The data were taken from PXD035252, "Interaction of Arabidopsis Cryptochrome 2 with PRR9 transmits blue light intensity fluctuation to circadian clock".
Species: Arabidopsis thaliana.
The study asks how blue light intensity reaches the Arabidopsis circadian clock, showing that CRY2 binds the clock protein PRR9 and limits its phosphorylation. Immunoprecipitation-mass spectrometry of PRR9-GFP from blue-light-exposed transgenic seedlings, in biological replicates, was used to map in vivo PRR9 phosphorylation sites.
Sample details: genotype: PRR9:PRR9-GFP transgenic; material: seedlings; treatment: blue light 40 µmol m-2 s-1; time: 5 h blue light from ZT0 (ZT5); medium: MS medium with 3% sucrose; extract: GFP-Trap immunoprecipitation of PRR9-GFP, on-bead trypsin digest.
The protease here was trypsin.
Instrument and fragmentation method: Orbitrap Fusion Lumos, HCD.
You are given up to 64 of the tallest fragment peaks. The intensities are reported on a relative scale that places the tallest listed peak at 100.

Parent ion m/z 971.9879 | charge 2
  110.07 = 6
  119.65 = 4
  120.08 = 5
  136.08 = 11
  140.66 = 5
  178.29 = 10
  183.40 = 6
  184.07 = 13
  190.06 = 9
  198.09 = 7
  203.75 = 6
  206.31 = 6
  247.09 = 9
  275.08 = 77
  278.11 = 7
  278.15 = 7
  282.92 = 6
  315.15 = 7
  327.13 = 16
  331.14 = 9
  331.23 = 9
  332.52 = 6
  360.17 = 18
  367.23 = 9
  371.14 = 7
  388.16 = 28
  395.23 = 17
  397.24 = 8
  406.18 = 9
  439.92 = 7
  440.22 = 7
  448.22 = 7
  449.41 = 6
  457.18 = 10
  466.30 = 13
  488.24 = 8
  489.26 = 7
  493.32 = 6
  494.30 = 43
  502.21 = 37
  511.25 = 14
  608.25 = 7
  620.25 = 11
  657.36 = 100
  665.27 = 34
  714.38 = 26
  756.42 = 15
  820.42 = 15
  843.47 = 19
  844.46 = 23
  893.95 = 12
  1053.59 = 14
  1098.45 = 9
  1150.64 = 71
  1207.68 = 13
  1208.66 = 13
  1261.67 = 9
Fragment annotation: 331.23 (y(3) +LAK), 657.36 (y(7)), 756.42 (y(8) +V), 1053.59 (y(11) +PTV), 1150.64 (y(12) +P), 275.08 (b(2) +[Carbamidomethyl]-C[Carbamidomethyl]G), 388.16 (b(3) +I), 502.21 (b(4) +N), 665.27 (b(5) +Y), 1261.67 (y(13)-NH3), 190.06 (a(1)), 247.09 (a(2)), 360.17 (a(3)), 278.11 (NY internal), 327.13 (PGGD internal), 397.24 (PTVV internal), 440.22 (PGGDL internal), 448.22 (GINY internal), 494.30 (PPTVV internal), 511.25 (PGGDLA internal), 136.08 (imm Y)
Sequences that fit:
* [Carbamidomethyl]-C[Carbamidomethyl]GINYQPPTVVPGGDLAK: 75%
Precursor neutral mass: 1941.961 Da